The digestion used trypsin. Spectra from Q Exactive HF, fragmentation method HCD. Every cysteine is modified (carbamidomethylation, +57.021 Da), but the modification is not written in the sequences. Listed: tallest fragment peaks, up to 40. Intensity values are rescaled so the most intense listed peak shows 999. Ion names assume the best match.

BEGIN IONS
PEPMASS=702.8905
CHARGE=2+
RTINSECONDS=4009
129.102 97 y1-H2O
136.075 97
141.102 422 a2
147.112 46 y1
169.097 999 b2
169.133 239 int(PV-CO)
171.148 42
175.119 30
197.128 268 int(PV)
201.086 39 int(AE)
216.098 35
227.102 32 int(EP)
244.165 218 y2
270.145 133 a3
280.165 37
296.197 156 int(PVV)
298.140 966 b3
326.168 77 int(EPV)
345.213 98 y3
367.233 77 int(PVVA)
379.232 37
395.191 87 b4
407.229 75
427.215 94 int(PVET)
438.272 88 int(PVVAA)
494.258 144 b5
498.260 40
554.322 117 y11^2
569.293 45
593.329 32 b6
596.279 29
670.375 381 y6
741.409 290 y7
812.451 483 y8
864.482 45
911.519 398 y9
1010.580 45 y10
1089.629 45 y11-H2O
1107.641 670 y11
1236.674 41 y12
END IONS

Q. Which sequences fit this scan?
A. PAEPVVAAPVETPK 0.99